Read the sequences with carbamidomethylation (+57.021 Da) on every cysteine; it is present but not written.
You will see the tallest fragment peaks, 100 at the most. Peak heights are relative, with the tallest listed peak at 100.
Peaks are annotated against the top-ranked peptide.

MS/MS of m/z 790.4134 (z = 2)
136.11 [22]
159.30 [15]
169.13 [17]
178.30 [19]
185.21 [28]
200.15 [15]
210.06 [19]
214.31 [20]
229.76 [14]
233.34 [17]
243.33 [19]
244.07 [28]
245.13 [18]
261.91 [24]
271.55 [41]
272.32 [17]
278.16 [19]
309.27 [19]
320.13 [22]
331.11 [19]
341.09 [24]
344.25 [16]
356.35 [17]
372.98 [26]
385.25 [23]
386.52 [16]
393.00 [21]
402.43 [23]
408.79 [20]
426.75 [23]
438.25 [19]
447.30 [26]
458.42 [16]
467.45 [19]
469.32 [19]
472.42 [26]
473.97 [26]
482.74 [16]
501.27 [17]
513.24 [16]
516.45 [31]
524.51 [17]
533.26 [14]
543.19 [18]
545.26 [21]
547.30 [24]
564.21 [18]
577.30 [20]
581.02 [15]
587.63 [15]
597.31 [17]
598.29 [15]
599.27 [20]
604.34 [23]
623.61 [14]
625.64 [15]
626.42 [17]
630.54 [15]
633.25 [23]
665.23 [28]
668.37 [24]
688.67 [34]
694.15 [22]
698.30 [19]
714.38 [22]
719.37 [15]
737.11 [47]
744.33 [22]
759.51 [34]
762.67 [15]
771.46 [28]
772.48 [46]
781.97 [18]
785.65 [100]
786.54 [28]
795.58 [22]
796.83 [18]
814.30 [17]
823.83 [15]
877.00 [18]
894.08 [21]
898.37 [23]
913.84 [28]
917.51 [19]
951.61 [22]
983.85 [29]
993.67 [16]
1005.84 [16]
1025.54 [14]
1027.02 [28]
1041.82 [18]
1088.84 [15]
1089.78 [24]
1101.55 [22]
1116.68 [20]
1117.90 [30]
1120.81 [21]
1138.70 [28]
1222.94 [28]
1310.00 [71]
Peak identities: a3 = 243.33, b3 = 271.55, b5 = 385.25, y5 = 587.63, y6 = 688.67, y7 = 785.65, y7 iso1 = 786.54, b10 = 795.58, y8 = 913.84, b12 = 993.67, y10 = 1041.82, y11 = 1138.70, y14 = 1310.00
Rank 1: AAQGGGPGAQPTGLELR
How sure: 0.99
Modifications: none; Share of listed intensity explained: 20%; Bonds covered: 8 of 16; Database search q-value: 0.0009; From protein: histidine kinase (DR_2328, Q9RS01); Protein positions: 101-117; Species: Deinococcus radiodurans; Observed mass: 1578.812 Da

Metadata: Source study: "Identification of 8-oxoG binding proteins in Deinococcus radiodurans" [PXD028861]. Origin (species): Deinococcus radiodurans R1 = ATCC 13939 = DSM 20539. Recorded for this sample: strain: R1 (ATCC 13939); material: whole-cell lysate; genotype: wild type; treatment: 8-oxoG-modified RNA bait; medium: TGY; time: harvested at OD600 0.8; extract: RNA affinity pull-down eluate. Digestion was done with trypsin. Note that fragmentation was by HCD. Fragments were measured at unit resolution, so match them within 0.5 m/z.